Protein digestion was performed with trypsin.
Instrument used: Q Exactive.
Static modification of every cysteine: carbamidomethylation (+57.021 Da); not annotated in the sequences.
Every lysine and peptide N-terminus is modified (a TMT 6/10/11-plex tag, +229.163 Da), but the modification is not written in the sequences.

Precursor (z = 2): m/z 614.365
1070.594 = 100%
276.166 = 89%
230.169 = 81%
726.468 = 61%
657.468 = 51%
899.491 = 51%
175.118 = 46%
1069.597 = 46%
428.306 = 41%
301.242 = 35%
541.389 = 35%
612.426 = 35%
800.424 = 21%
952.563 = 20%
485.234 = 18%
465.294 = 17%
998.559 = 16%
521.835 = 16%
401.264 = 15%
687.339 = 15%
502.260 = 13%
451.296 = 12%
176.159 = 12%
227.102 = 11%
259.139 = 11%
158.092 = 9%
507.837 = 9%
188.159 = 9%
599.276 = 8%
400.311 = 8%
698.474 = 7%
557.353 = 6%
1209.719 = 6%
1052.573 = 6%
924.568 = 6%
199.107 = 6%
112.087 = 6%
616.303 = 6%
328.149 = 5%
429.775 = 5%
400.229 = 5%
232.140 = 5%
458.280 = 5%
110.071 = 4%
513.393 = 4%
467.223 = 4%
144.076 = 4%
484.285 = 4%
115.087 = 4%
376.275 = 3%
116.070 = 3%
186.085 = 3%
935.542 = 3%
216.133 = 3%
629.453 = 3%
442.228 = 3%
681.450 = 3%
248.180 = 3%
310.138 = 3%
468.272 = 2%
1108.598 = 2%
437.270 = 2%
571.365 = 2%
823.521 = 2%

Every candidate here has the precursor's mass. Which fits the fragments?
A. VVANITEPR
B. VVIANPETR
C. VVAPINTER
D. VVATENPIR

VVIANPETR, candidate B. In terms of matched b and y ions, the counts are 6 for A, 13 for B, 6 for C and 4 for D.

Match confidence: 0.99
Peak annotations: 112.087 imm R-NH3 | 158.092 y1-NH3 | 175.118 y1 | 186.085 int. AN | 199.107 int. PE-CO | 227.102 int. PE | 230.169 intact tag | 259.139 y2-NH3 | 276.166 y2 | 301.242 a1 | 310.138 int. PET-H2O | 328.149 int. PET | 400.311 a2 | 428.306 b2 | 485.234 y4-NH3 | 502.260 y4 | 513.393 a3 | 541.389 b3 | 599.276 y5-NH3 | 612.426 b4 | 616.303 y5 | 687.339 y6 | 698.474 a5 | 726.468 b5 | 800.424 y7 | 823.521 b6 | 899.491 y8 | 924.568 a7 | 935.542 b7-NH3 | 952.563 b7